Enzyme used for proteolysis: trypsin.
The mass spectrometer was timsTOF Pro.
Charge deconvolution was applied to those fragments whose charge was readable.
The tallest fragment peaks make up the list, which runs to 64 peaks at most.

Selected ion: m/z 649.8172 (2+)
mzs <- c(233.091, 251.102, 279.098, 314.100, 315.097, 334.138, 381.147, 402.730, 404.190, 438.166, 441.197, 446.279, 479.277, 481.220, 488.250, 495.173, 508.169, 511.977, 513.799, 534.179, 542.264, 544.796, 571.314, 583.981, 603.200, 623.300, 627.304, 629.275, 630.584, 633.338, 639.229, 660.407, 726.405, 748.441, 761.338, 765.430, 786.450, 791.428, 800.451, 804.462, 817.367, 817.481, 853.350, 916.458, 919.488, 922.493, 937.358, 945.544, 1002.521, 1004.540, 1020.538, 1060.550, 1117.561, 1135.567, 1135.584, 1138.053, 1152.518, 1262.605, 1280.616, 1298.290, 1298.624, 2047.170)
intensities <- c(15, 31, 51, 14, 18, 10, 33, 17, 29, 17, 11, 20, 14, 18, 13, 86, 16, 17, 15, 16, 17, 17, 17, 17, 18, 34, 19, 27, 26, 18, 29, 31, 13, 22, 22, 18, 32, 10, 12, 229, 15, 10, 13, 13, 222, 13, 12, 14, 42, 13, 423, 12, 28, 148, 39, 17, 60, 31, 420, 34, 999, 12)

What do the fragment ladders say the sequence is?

The precursor at m/z 649.8172 with charge 2+ has a neutral mass of 1297.620 Da.

y series from the C-terminal end, starting value H2O + H+ (19.018):
y(n) 446.279: +427.261 = an unresolved gap
y(n) 660.407: +214.128 = maybe L/I + T; order not shown
y(n) 804.462: +144.055 = maybe G + S; order not shown
y(n) 919.488: +115.026 = D
y(n) 1020.538: +101.050 = T
y(n) 1135.567: +115.029 = D
Remaining mass between the last y ion and MH+: 163.06 = Y

b ions in order from the N-terminus, measured from a proton (1.007):
b2 279.098: +278.091 = maybe D + Y, or F + M, or M + M(+15.99); order not shown
b4 495.173: +216.075 = maybe D + T, or E + S; order not shown
b6 639.229: +144.056 = maybe G + S; order not shown
b(n) 853.350: +214.121 = maybe L/I + T; order not shown
b(n) 1152.518: +299.168 = maybe L/I + W; order not shown
MH+ less water exceeds the last b ion by 128.10, corresponding to K

The steps fix YDTD{144.056}{214.121}{299.168}K, where a mass stands for residues that they leave open.

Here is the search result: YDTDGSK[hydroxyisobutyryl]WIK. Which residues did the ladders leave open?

Gap 144.056 -> GS (144.053)
Gap 214.121 -> K[hydroxyisobutyryl] (214.132)
Gap 299.168 -> WI (299.163)
Peptide mass: 1297.619 Da (calculated).

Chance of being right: 90%
Interpreted peaks:
446.279 y3
660.407 y4
804.462 y6
402.730 y6 2+
919.488 y7
1020.538 y8
1135.567 y9
279.098 b2
495.173 b4
639.229 b6
853.350 b7
1152.518 b9
786.450 y6-H2O
1002.521 y8-H2O
1117.561 y9-H2O
534.179 b5-H2O
251.102 a2
1298.624 parent
488.250 internal SK[hydroxyisobutyryl]W